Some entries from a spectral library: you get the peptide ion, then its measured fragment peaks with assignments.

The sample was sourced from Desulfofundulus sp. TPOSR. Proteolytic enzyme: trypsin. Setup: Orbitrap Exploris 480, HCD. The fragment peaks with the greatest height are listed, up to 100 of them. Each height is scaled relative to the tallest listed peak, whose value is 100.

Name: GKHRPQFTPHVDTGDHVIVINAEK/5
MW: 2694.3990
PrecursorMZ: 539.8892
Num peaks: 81
102.055 9 imm E
110.072 100 imm H
129.103 86 y1-H2O+
130.087 8 y1-NH3+
136.077 12
143.118 11
145.098 14
146.383 8
147.114 19 y1+
171.151 15
173.094 10
175.120 21
180.569 10
185.165 11
186.087 11
186.125 18 b2+
234.778 9
243.111 14
272.174 23
313.187 16
328.201 14
328.697 9
330.203 8
347.197 11 y3+
358.200 9
396.213 14 b10+++
446.478 22
446.726 27
453.477 29
453.728 34
461.237 10 y4+
476.763 11 b8++
478.491 14
482.767 19
491.280 49
506.762 9
525.286 13 b9++
530.790 24
531.293 41
533.261 12
535.257 8
542.592 13
542.929 16
558.613 29 b15+++
558.945 47 b15+++ M+1
574.321 23 y5+
579.820 12
593.818 20 b10++
594.967 26
595.303 33
598.298 11
604.297 59 b16+++
626.369 15
628.576 18
628.832 13
637.334 19
646.337 10
668.302 23
673.389 61 y6+
675.363 18
705.861 10 y13++
706.864 11
708.382 16
719.363 9
720.361 25
721.361 52
744.862 22
748.361 13
750.378 14
755.405 8 y14++
767.375 12
786.474 56 y7+
837.418 62 b15++
837.909 51
849.419 9
851.432 14
852.452 15
881.420 30
893.479 12
905.450 13
906.470 45
Reliability: firm

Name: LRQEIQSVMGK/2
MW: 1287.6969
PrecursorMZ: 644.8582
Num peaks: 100
101.072 8 imm Q
104.053 17 imm M
106.063 4
110.072 4
120.081 54
120.624 3
129.103 40 y1-H2O+
130.087 21 y1-NH3+
141.103 4
147.114 49 y1+
158.094 3
165.103 22
175.120 19
186.125 17 y2-H2O+
187.109 6 y2-NH3+
200.142 4
204.135 93 y2+
218.151 12
242.084 3
245.077 3
253.167 14 b2-NH3+
259.110 8
270.194 5 b2+
276.135 15
286.152 4
304.164 84
317.167 5 y3-H2O+
331.239 4
335.176 90 y3+
342.206 4
357.251 18
384.726 10 b6++
400.151 4
402.165 7
405.732 3
416.264 39
419.237 17 b7-H2O++
428.241 18 b7++
432.285 10
434.245 11 y4+
454.772 3
463.775 6
468.767 11 b8-H2O++
469.171 4
477.777 8 b8++
521.281 18 y5+
522.278 3
527.296 15 b4+
545.368 6
562.294 7
562.788 20
571.302 8
579.802 5 y10-NH3++
582.251 4
596.315 3
610.330 3
627.332 17
627.824 11
635.853 14 p-H2O++
636.346 18 p-NH3++
638.334 3
640.379 17 b5+
649.338 9 y6+
665.289 4
671.418 9
682.432 4
740.453 3
744.305 6
758.442 24
759.461 11
762.431 6
768.442 28 b6+
778.379 4
783.477 6
827.484 6 a7+
837.465 17 b7-H2O+
855.472 47 b7+
857.384 6
867.425 5
872.531 3
891.464 3 y8+
898.501 7
913.432 3
924.535 4
926.548 47 a8+
936.552 5
937.510 3 b8-NH3+
954.542 100 b8+
985.579 7
1002.496 3 y9-NH3+
1013.533 33
1019.528 7 y9+
1057.588 26 a9+
1085.585 72 b9+
1086.877 3
1114.598 5
1124.577 5
1141.613 4
1142.600 35 b10+
1160.610 11
Reliability: firm

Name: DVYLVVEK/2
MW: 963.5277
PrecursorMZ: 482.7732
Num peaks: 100
104.053 46
110.072 17
113.072 5
118.087 24
120.081 13
127.087 6
129.103 25 y1-H2O+
130.087 4 y1-NH3+
136.076 27 imm Y
142.070 5
142.087 4
147.114 8 y1+
157.135 5
158.093 4
159.113 25
169.098 5
172.117 4
175.120 15
185.166 18
187.090 14
187.109 100 a2+
197.129 8
201.125 3
213.161 7
215.104 13 b2+
217.138 11
219.151 7
226.157 5
229.065 4
231.171 3
235.094 13
244.129 3
245.134 4
247.146 6
249.161 7
254.152 7
258.147 7 y2-H2O+
276.157 8 y2+
277.156 12
286.178 7
290.660 5
316.130 5
321.157 4
333.190 5
338.185 25
342.159 4
352.194 8
357.199 8
360.690 8
375.225 11 y3+
376.223 11 VYL internal
378.167 4 b3+
379.696 6
380.196 8
394.127 7
407.195 3
408.711 6
417.232 5
429.216 5
431.228 8
432.260 12
440.206 11
456.286 3 y4-H2O+
461.276 5
467.226 22
468.240 6
474.299 19 y4+
474.742 3
475.296 5 VYLV internal
490.281 6
498.347 4
522.223 17
531.328 15
557.279 6
580.310 29
587.376 16 y5+
588.388 3
606.330 4
617.294 3
619.344 4
621.312 9
622.326 14
623.321 9
635.309 11
651.349 17
678.396 27
703.379 39
720.372 23
730.349 3
734.377 30
748.365 49
750.443 39 y6+
752.387 15
777.467 19
833.455 51
843.439 4
844.434 4
847.463 5
851.454 4
861.448 4
Reliability: firm

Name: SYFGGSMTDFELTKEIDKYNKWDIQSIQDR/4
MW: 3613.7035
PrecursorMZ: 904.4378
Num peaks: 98
100.503 9
103.055 2
104.054 4 imm M
108.237 2
119.247 3
119.284 4
119.321 4
119.359 3
120.081 55 imm F
124.768 3
129.103 10
136.076 11 imm Y
175.120 11 y1+
177.103 3 FG-CO internal
183.477 2
205.099 5 FG internal
223.086 2
223.109 100 a2+
223.137 5
228.937 2
251.104 45 b2+
257.124 2
262.120 3 FGG internal
283.148 4
381.101 2
398.172 5 b3+
474.510 2
479.991 3
498.265 4
581.242 3 b6-H2O+
618.323 7 y5+
619.336 2
645.412 8
674.017 3
693.351 3 y11-NH3++
696.280 3
702.356 4
746.386 10 y6+
772.611 2
783.391 5 y12++
798.437 3 y19+++
838.172 4
841.918 7 y28++++
842.169 13 y28++++ M+1
842.415 9 y28++++ M+2
842.655 6
846.394 3
847.440 10 y13++
847.951 11
849.428 4
859.467 13 y7+
878.099 5
890.464 5 y21+++
891.440 4
898.461 4
898.778 4
900.448 4
923.446 4
928.795 3 y22+++
929.149 4
929.470 6
957.144 3
961.506 3 y15++
962.490 15 y23+++
974.493 12 y8+
976.492 4
1006.167 11 y24+++
1026.012 7 y16++
1027.469 4
1029.516 5
1035.530 14
1035.847 11
1048.840 4
1054.192 19 y26+++
1055.493 4
1061.528 4
1062.176 4
1067.205 5
1067.531 16
1073.197 51 y27+++
1074.517 13
1090.556 6
1103.555 4
1116.219 6
1122.217 46 y28+++
1137.041 5
1140.593 7 y18++
1160.573 13 y9+
1197.139 4 y19++
1197.642 7 y19++ M+1
1219.574 4 b21-NH3++
1262.153 6
1262.639 4
1335.197 6 y21++
1392.697 7 y22++
1443.235 6 y23++
1522.740 3
1596.788 4
Reliability: firm